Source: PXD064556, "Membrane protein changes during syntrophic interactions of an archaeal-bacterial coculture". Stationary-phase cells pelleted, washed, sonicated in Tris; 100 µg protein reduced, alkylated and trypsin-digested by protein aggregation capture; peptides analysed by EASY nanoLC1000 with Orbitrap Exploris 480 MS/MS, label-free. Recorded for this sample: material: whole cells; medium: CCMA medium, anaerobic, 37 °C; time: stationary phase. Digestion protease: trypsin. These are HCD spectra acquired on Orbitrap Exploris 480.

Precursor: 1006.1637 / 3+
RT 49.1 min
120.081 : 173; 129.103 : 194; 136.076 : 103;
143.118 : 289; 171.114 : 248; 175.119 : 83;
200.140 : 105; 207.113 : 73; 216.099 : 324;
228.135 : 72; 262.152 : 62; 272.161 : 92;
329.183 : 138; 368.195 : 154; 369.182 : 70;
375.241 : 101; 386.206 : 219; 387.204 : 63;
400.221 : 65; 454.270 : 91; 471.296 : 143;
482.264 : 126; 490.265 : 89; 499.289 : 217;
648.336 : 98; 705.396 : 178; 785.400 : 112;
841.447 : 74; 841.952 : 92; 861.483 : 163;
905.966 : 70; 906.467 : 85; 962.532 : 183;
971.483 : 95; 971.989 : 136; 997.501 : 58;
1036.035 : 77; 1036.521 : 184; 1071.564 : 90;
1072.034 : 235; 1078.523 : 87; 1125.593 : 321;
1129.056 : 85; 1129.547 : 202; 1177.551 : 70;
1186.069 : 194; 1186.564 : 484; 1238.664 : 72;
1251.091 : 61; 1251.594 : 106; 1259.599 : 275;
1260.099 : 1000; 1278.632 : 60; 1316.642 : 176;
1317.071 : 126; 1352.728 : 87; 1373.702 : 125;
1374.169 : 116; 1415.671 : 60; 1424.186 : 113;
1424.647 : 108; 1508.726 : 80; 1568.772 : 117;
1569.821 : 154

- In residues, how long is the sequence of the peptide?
  It contains 27 residues.

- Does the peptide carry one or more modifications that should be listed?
  No, none.

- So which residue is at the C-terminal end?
  R (arginine).

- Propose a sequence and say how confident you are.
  {"AVTNIFNDAEMEISENIYTGVSKDISR": "99%"}

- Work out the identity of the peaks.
  175.119 -> y1; 262.152 -> y2; 375.241 -> y3; 490.265 -> y4; 705.396 -> y6; 861.483 -> y8; 962.532 -> y9; 1125.593 -> y10; 1238.664 -> y11; 1352.728 -> y12; 841.447 -> y15(2+); 905.966 -> y16(2+); 971.483 -> y17(2+); 1129.056 -> y20(2+); 1186.069 -> y21(2+); 1259.599 -> y22(2+); 171.114 -> b2; 272.161 -> b3; 386.206 -> b4; 499.289 -> b5; 1177.551 -> y21-NH3(2+); 1251.091 -> y22-NH3(2+); 368.195 -> b4-H2O; 369.182 -> b4-NH3; 482.264 -> b5-NH3; 143.118 -> a2; 471.296 -> a5; 200.140 -> int NI-CO; 216.099 -> int TN; 228.135 -> int NI; 329.183 -> int TNI; 120.081 -> immonium F; 136.076 -> immonium Y; 841.952 -> y15(2+)+i; 906.467 -> y16(2+)+i; 971.989 -> y17(2+)+i; 1186.564 -> y21(2+)+i; 1251.594 -> y22-NH3(2+)+i

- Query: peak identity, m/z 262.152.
  The peak at m/z 262.152 comes from y2, that is, the last 2 residues (SR), charge 1+.

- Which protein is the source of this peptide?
  UPF0201 protein MMP1071 (MMP1071, Q6LYC0, Methanococcus maripaludis), residues 21 to 47.

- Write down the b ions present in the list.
  b2, b3, b4 and b5.